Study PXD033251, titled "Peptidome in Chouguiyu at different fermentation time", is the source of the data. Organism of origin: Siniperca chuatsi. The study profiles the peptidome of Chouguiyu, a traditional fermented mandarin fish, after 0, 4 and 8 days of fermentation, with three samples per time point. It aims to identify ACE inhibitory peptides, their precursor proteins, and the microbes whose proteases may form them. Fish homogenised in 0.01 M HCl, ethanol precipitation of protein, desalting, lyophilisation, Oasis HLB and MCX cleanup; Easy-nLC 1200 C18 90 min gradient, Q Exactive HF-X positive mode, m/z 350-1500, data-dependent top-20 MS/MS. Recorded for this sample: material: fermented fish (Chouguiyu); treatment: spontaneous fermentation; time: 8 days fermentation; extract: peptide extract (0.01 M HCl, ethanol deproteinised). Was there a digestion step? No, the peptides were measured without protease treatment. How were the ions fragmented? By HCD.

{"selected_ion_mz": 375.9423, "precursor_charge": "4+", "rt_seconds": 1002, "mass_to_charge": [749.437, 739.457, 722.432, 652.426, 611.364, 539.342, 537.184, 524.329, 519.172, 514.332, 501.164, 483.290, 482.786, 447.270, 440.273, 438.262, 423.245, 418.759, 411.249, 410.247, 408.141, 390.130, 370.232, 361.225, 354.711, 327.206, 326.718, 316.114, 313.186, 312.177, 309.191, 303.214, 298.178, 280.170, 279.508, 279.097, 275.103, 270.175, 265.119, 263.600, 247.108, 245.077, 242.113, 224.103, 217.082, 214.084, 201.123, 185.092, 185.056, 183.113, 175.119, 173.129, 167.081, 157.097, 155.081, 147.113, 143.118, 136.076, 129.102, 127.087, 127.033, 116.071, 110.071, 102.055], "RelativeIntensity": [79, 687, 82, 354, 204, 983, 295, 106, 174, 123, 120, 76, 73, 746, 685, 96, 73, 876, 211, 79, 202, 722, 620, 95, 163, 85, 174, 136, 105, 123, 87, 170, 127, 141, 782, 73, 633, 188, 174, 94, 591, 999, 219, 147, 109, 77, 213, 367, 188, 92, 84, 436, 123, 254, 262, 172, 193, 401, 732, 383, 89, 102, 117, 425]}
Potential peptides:
1) EYDEAGPSIVHRK (high, 99%)
Mods: none; Chemical formula: C65H101N19O22; Calculated monoisotopic mass: 1499.7369 Da; Precursor mass error: +2.2 ppm; Explained intensity: 83%; Cleavages seen: 10 of 12
Peaks accounted for:
102.06	a1+
110.07	Imm-H
127.09	internal-GP-CO
129.10	y1-H2O+
136.08	Imm-Y
147.11	y1+
155.08	internal-GP
157.10	internal-PS-CO
167.08	internal-PS-H2O
173.13	internal-SI-CO
183.11	internal-SI-H2O
185.09	internal-PS
201.12	internal-SI
217.08	internal-DE-CO
224.10	internal-GPS-H2O
242.11	internal-GPS
245.08	internal-DE
265.12	a2+
270.18	y4++
275.10	b2-H2O+
279.10	internal-YD
279.51	y7+++
298.18	internal-PSI
303.21	y2+
316.11	internal-DEA
326.72	y5++
361.23	y6-H2O++
370.23	y6++
390.13	b3-H2O+
408.14	b3+
410.25	y7-NH3++
418.76	y7++
423.25	y3-NH3+
438.26	y8-H2O++
440.27	y3+
447.27	y8++
482.79	y9++
483.29	y9++ isotope
519.17	b4-H2O+
537.18	b4+
539.34	y4+
652.43	y5+
722.43	y6-NH3+
739.46	y6+